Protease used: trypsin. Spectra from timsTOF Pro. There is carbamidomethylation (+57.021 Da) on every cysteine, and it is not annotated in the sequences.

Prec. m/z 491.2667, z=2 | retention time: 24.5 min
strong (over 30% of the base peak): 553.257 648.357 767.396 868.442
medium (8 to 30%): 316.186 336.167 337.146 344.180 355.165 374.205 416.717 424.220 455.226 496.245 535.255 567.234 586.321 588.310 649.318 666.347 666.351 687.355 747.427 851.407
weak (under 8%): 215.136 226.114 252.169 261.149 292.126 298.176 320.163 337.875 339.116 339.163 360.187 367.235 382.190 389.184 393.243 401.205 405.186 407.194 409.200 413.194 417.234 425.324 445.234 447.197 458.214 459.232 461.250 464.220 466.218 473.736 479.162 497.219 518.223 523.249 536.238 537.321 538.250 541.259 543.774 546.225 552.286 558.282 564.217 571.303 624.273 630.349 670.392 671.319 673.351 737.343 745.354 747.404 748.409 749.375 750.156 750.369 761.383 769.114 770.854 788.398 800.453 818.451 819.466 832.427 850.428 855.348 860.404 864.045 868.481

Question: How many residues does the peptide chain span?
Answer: It has 8 residues.

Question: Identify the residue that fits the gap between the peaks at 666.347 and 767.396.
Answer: The residue matching the gap of 101.049 is threonine (T), residue mass 101.048.

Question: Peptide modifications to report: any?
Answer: The answer is no.

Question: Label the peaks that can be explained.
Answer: 298.176: b3-H2O, 316.186: b3, 344.180: int(TIE), 407.194: y3-NH3, 424.220: y3, 535.255: y4-H2O, 536.238: y4-NH3, 553.257: y4, 649.318: y5-NH3, 666.347: y5, 750.369: y6-NH3, 767.396: y6, 800.453: b7, 850.428: y7-H2O, 851.407: y7-NH3, 868.442: y7

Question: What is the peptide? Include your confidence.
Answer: ITTIENKY, almost certain

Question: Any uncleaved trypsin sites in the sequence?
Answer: 1 (after K7).

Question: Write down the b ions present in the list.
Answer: b3 and b7.

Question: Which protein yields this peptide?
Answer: Ribosomal silencing factor RsfS (rsfS, A0A1J7BSF7), residues 116 to 123.

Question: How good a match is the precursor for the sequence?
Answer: We calculate m/z 491.2662, so the error is +1.0 ppm.